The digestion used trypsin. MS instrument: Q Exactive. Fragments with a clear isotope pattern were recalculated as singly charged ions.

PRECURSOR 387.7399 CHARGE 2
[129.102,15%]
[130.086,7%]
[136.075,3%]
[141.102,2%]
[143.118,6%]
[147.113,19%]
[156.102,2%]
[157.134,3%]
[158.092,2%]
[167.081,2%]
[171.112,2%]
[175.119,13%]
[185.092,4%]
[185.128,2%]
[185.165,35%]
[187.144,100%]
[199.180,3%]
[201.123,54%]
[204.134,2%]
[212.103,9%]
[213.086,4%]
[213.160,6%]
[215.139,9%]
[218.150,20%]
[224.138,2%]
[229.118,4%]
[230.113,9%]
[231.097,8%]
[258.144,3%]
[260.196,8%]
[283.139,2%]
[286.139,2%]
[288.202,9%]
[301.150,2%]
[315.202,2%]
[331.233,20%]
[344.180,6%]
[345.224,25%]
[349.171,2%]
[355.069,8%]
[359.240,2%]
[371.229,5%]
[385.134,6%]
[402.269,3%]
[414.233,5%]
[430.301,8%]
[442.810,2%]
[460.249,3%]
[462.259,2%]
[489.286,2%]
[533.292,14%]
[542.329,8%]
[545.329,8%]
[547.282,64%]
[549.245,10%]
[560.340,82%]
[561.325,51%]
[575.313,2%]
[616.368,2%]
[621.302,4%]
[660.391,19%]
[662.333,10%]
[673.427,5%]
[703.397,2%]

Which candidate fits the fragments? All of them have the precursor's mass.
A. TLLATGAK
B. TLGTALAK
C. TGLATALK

B, which is TLGTALAK. How many b and y ions match? 5 for A, 7 for B and 4 for C.

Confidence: near certain, 99%
Explained peaks: [(129.102, "y1-H2O"), (130.086, "y1-NH3"), (143.118, "internal-LG-CO"), (147.113, "y1"), (157.134, "internal-AL-CO"), (171.112, "internal-LG"), (185.128, "internal-AL"), (187.144, "a2"), (201.123, "y2-NH3"), (212.103, "internal-GTA-H2O"), (215.139, "b2"), (218.150, "y2"), (230.113, "internal-GTA"), (331.233, "y3"), (402.269, "y4"), (542.329, "y6-H2O"), (560.340, "y6"), (673.427, "y7")]